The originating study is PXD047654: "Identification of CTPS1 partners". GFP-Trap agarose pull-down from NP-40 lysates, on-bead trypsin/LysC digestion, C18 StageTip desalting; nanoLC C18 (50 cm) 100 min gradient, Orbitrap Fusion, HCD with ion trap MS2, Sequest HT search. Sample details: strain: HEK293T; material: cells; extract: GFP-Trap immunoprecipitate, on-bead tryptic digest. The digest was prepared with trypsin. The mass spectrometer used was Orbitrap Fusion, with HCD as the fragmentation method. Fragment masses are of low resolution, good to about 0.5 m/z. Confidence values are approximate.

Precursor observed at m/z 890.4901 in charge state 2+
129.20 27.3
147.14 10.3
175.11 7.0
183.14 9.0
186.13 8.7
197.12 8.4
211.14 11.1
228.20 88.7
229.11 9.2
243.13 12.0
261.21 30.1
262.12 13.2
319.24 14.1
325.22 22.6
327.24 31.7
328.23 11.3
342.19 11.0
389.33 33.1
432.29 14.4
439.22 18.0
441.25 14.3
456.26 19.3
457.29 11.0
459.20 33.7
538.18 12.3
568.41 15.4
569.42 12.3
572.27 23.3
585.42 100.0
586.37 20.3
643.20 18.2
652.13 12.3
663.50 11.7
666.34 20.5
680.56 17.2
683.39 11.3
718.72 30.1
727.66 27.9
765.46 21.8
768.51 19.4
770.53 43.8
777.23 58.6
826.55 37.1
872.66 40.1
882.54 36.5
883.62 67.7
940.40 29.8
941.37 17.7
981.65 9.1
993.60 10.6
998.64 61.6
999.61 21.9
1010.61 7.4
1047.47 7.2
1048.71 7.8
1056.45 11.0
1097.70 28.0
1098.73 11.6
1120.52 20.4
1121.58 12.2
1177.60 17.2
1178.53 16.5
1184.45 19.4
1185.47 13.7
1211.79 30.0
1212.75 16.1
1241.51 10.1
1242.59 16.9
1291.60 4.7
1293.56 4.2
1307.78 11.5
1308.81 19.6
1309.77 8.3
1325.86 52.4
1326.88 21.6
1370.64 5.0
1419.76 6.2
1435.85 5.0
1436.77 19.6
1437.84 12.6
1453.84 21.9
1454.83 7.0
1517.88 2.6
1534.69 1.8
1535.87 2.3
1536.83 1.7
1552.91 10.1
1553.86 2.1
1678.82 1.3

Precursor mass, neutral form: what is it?
From (m/z − 1.00728) × 2 we get 1778.966 Da.

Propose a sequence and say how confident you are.
INVQNNVDLGQPVKNK [near certain]

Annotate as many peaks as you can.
{"585.42": "y5", "228.20": "b2", "883.62": "y8", "998.64": "y9", "777.23": "y14^2", "1325.86": "y12", "770.53": "y7", "389.33": "y3", "327.24": "b3", "261.21": "y2", "1211.79": "y11", "1097.70": "y10", "727.66": "y13^2", "129.20": "y1-H2O", "999.61": "y9+i", "1453.84": "y13", "765.46": "b7-NH3", "1326.88": "y12+i", "666.34": "b6-NH3", "586.37": "y5+i", "1436.77": "y13-NH3", "1177.60": "b11-H2O", "1212.75": "y11+i", "568.41": "y5-NH3", "1437.84": "y13-NH3+i", "569.42": "b5", "243.13": "y2-H2O", "663.50": "y12^2", "1098.73": "y10+i", "1307.78": "y12-H2O", "683.39": "b6", "211.14": "b2-NH3", "993.60": "b9-NH3", "147.14": "y1", "1552.91": "y14", "981.65": "y9-NH3", "1010.61": "b9", "1454.83": "y13+i", "1435.85": "y13-H2O", "1535.87": "y14-NH3", "1553.86": "y14+i", "1536.83": "y14-NH3+i"}